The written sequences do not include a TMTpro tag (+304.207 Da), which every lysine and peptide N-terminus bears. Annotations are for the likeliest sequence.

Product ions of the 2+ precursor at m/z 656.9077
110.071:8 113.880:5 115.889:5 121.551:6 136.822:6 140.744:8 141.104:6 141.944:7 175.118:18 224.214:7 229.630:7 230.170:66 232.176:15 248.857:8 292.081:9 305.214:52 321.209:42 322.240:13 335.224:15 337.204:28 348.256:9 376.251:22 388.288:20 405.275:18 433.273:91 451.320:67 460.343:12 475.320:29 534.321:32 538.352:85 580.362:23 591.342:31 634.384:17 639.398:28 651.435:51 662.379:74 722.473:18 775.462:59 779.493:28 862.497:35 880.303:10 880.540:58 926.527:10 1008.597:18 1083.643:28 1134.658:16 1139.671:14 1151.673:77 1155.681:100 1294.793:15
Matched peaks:
mz,ion
305.21,whole tag
405.28,a1
433.27,b1
451.32,y1
534.32,b2
538.35,y2
591.34,b3
634.38,a4
651.44,y3
662.38,b4
722.47,y4
775.46,b5
779.49,y5
862.50,b6
880.54,y6
Peptide call: QTGALSK
Confidence in the match: very strong
Other possibilities: -
Mods: only the fixed ones; Formula: C45[13C]14H103N11[15N]4O17; Theoretical neutral mass: 1311.8007 Da; Mass error: +0.1 ppm; Bond coverage: 6 of 6; Observed mass: 1311.801 Da; Order not fixed by the main ion series: none

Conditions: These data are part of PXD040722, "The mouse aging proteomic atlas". Sample: Mus musculus. Sample details: strain: C57BL/6J; genotype: wild type; mixed in run: ages 6, 15, 24 and 30 months. The proteins were cleaved with trypsin. The mass spectrometer was Orbitrap Fusion Lumos.